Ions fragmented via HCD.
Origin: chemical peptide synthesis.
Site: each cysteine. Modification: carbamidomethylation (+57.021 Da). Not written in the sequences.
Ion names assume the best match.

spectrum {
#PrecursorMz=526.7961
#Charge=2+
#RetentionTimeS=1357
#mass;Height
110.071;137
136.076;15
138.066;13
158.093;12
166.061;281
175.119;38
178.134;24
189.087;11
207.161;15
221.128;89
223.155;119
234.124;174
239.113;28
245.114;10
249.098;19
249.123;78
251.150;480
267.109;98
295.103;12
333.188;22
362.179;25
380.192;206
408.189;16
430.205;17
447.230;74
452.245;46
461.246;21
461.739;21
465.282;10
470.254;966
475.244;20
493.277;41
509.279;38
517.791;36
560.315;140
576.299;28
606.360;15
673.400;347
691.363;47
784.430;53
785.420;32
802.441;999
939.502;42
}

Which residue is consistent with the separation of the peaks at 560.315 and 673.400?
The step is 113.085; leucine or isoleucine (L/I) has residue mass 113.084 and matches it.

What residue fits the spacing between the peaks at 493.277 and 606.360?
That is a gap of 113.083, so it matches leucine or isoleucine (L/I) (residue mass 113.084).

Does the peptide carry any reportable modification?
No, there is none to report.

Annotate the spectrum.
175.119 is y_1+ | 333.188 is y_3+ | 447.230 is y_4+ | 560.315 is y_5+ | 673.400 is y_6+ | 802.441 is y_7+ | 939.502 is y_8+ | 470.254 is y_8++ | 251.150 is b_2+ | 380.192 is b_3+ | 493.277 is b_4+ | 606.360 is b_5+ | 158.093 is y_1-NH3+ | 430.205 is y_4-NH3+ | 784.430 is y_7-H2O+ | 785.420 is y_7-NH3+ | 461.246 is y_8-H2O++ | 461.739 is y_8-NH3++ | 362.179 is b_3-H2O+ | 223.155 is a_2+ | 465.282 is a_4+ | 517.791 is p-H2O++ | 239.113 is HE-CO internal | 249.098 is HE-H2O internal | 267.109 is HE internal | 110.071 is imm(H)

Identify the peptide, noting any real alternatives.
  IHELLNGTR, very high, 99%

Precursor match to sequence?
Calc. m/z 526.7960, error +0.2 ppm.

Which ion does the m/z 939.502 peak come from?
m/z 939.502 is y_8+: the last 8 residues (HELLNGTR), charge 1+.